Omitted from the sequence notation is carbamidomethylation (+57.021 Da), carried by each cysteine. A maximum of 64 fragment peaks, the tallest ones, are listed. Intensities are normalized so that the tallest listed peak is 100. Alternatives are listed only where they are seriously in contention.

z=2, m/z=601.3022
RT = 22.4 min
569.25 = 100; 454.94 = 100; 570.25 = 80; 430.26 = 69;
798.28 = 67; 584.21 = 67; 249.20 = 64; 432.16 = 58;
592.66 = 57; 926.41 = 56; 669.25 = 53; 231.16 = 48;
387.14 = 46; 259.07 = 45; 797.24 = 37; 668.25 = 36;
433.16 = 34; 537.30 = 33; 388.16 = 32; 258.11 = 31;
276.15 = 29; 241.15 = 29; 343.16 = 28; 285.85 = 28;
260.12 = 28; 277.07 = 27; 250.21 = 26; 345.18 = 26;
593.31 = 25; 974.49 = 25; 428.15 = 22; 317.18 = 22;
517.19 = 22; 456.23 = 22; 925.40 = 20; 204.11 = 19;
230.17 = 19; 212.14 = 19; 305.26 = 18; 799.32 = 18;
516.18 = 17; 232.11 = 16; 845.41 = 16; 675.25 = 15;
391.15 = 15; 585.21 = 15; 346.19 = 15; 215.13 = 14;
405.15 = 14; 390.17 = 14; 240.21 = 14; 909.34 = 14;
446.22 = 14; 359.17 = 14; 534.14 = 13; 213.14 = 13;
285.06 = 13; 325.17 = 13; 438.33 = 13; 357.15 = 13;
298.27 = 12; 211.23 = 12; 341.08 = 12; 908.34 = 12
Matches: {"EFQEVHSGIR": "high"}
Modified residues: none
Molecular formula: C52H80N16O17
Error: +0.9 ppm
Intensity explained: 27%
Backbone bonds with an ion: 6 of 9
Source protein: Putative teichuronic acid biosynthesis glycosyltransferase TuaH (tuaH, O32267)
Protein's organism: Bacillus subtilis
Neutral mass: 1200.590 Da
Stretches of unproven order: E1-F2, G8-R10
Assignments: a2 = 249.20 | b2-H2O = 259.07 | y5(2+) = 285.06 | y3 = 345.18 | b3-H2O = 387.14 | b3 = 405.15 | y4 = 432.16 | b4-H2O = 516.18 | b4-NH3 = 517.19 | b4 = 534.14 | y5 = 569.25 | y6 = 668.25 | y7 = 797.24 | y8-NH3 = 908.34 | y8 = 925.40

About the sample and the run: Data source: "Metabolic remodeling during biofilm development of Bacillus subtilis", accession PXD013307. The material is from Bacillus subtilis subsp. subtilis NCIB 3610 = ATCC 6051 = DSM 10. Recorded for this sample: strain: NCIB 3610; material: pellicle biofilm cells; time: 32 h. Digested with trypsin. The fragmentation method was HCD. Fragment masses are of low resolution, good to about 0.5 m/z.